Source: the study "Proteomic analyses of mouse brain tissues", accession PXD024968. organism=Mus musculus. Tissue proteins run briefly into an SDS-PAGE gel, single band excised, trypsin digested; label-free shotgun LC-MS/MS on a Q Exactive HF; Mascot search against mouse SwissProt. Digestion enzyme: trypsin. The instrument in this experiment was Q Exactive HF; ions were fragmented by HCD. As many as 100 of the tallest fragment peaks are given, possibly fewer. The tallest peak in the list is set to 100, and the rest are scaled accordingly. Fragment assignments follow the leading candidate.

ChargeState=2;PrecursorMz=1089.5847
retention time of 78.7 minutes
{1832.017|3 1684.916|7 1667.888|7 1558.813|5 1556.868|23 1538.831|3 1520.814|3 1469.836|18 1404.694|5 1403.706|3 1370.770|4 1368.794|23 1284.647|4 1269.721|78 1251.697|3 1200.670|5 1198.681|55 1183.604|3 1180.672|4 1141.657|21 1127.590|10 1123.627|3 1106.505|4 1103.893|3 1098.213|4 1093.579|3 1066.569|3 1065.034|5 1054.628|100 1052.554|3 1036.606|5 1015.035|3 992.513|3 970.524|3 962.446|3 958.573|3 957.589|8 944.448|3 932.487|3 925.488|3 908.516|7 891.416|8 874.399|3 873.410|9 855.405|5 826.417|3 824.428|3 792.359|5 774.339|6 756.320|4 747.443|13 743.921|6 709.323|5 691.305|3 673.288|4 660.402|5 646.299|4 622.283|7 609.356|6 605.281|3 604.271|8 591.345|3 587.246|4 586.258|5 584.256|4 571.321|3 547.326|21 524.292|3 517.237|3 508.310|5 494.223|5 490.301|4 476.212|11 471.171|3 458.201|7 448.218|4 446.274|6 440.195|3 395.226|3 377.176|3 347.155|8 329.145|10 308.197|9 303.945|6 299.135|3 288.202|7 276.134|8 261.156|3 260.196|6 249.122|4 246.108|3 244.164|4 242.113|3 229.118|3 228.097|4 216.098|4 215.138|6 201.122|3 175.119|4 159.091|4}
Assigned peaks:
260.20	y2 +LK
446.27	y3 +W
547.33	y4 +T
660.40	y5 +I
747.44	y6 +S
957.59	y8 +PI
1054.63	y9 +P
1141.66	y10 +S
1198.68	y11 +G
1269.72	y12 +A
1368.79	y13 +V
1469.84	y14 +T
1556.87	y15 +S
1684.92	y16 +Q
1832.02	y17 +F
246.11	b3 +SSA
347.16	b4 +T
494.22	b5 +F
622.28	b6 +Q
709.32	b7 +S
1036.61	y9-H2O
1180.67	y11-H2O
1251.70	y12-H2O
1538.83	y15-H2O
1667.89	y16-NH3
228.10	b3-H2O
329.15	b4-H2O
476.21	b5-H2O
604.27	b6-H2O
691.31	b7-H2O
792.36	b8-H2O
891.42	b9-H2O
962.45	b10-H2O
1106.51	b12-H2O
201.12	int(TV)
215.14	int(IT)
216.10	int(QS)
242.11	int(GSP)
249.12	int(TF)
276.13	int(FQ)
308.20	int(PPI)
395.23	int(SPPI)
448.22	int(ATFQ)
508.31	int(PPISI)
609.36	int(PPISIT)
159.09	imm(W)
Suggested sequence: SSATFQSTVAGSPPISITWLK
Confidence: 90%
Theoretical neutral mass: 2177.1368 Da; Cleavages seen: 16 of 20; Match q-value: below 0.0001; Order taken from the database: S1-A3, P14-I15, L20-K21